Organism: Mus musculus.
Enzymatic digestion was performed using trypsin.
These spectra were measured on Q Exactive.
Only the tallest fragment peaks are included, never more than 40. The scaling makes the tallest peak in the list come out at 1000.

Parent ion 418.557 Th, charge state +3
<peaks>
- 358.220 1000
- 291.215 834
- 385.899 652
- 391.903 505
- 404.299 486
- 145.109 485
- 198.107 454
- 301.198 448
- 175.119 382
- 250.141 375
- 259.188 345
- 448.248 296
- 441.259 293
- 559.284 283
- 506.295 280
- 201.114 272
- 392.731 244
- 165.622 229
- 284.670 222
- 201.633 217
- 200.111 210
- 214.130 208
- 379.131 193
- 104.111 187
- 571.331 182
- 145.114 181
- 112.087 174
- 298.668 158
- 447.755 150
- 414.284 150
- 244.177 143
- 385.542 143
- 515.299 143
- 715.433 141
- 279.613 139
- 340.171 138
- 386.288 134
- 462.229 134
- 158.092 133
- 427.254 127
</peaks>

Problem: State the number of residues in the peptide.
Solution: The peptide has 9 residues.

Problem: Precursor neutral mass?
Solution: 1252.649 Da, from (m/z − 1.00728) × 3.

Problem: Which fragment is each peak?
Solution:
175.119 → y1 +R
715.433 → y6
358.220 → y6²⁺
244.177 → b1 +[iTRAQ4plex]-V
158.092 → y1-NH3
214.130 → y2-H2O
392.731 → y7-H3PO4²⁺
441.259 → b3-H3PO4
385.899 → precursor-H3PO4³⁺
112.087 → imm R-NH3
145.109 → intact tag

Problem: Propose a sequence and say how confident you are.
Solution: [iTRAQ4plex]-VQS[Phospho]PGK[iTRAQ4plex]GGR, probability 99%

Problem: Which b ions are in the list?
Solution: b1.

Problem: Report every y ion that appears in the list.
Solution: y1 and y6.